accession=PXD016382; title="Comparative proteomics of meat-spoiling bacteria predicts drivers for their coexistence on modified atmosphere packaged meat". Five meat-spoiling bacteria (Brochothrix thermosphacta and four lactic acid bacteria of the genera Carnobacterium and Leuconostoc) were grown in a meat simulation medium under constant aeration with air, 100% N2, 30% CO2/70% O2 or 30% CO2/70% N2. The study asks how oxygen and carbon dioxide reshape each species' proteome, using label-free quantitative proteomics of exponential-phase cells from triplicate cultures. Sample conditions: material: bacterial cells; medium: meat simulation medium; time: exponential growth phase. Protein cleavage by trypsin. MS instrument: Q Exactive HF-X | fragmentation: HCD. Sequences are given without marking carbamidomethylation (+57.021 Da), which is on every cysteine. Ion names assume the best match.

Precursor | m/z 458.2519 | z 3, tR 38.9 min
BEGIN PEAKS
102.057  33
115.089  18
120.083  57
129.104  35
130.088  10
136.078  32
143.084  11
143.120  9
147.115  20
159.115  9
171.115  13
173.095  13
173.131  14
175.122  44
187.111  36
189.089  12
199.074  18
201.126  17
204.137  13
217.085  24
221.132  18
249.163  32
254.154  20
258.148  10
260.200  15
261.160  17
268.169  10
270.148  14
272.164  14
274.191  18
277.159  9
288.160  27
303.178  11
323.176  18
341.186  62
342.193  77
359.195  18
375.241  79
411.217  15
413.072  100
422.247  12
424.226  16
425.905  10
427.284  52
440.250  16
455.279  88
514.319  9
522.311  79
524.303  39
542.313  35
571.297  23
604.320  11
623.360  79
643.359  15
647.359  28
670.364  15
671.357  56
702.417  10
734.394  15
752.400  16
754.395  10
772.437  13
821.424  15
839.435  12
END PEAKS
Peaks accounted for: y1 +K 147.115, y2 +G 204.137, y3 +G 261.160, y4 +Y 424.226, y5 +F 571.297, y6 +V 670.364, b5 604.320, y1-H2O 129.104, y1-NH3 130.088, y2-NH3 187.111, imm(F) 120.083, imm(Y) 136.078
Proposed peptide: M(+15.99)KQTVVVFYGGK
Match probability: 0.90
Close rivals: -
Cleavages seen: 7 of 11 | Observed mass: 1371.734 Da | Residues the ladder does not order: M1-V5